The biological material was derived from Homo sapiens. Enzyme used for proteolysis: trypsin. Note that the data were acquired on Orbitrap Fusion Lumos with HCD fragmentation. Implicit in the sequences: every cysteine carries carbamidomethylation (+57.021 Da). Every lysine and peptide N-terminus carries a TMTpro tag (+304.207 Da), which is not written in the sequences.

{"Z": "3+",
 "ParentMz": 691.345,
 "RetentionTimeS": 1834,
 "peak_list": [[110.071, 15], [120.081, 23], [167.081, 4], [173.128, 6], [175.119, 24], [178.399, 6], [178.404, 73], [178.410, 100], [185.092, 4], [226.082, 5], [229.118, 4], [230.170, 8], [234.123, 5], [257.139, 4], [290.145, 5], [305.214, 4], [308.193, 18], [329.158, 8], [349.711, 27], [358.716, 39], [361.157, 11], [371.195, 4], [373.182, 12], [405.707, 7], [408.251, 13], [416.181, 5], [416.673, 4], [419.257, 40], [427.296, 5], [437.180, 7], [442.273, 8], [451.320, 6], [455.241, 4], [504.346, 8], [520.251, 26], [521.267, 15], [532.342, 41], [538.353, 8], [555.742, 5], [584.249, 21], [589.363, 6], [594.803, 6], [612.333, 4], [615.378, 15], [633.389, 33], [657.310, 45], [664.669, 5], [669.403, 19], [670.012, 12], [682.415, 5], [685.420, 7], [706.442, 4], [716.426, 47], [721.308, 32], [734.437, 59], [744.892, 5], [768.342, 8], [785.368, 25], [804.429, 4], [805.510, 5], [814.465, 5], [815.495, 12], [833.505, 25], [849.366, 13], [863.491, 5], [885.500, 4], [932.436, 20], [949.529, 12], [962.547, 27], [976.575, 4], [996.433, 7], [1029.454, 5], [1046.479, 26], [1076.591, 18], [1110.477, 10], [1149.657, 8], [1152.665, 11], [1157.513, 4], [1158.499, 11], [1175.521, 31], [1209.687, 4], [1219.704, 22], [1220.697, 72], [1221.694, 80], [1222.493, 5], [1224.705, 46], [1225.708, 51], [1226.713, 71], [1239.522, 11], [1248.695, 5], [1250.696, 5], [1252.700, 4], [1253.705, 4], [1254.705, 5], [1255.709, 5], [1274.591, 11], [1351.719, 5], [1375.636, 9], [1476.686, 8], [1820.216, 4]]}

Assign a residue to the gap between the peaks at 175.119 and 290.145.
The step is 115.026; aspartate (D) has residue mass 115.027 and matches it.

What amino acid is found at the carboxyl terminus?
R = arginine.

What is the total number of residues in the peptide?
It contains 14 residues.

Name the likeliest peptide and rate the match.
1. NITTVENFQHFM[Oxidation]DR (confidence 0.99)

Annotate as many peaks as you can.
110.071	imm H
120.081	imm F
175.119	y1
290.145	y2
305.214	tag ion
329.158	y5-CH4SO^2
361.157	y5^2
373.182	y3-CH4SO
416.181	y6-H2O^2
416.673	y6-NH3^2
419.257	b1
437.180	y3
504.346	a2
520.251	y4-CH4SO
532.342	b2
555.742	y8^2
584.249	y4
615.378	b3-H2O
633.389	b3
657.310	y5-CH4SO
670.012	precursor-CH4SO^3
706.442	a4
716.426	b4-H2O
721.308	y5
734.437	b4
744.892	b10^2
785.368	y6-CH4SO
805.510	a5
815.495	b5-H2O
833.505	b5
849.366	y6
932.436	y7-CH4SO
962.547	b6
996.433	y7
1046.479	y8-CH4SO
1076.591	b7
1110.477	y8
1175.521	y9-CH4SO
1222.493	y9-NH3
1239.522	y9
1274.591	y10-CH4SO
1351.719	b9
1375.636	y11-CH4SO
1476.686	y12-CH4SO

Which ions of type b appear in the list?
b1, b2, b3, b4, b5, b6, b7, b9 and b10.

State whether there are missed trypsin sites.
Zero.

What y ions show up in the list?
y1, y2, y3, y4, y5, y6, y7, y8 and y9.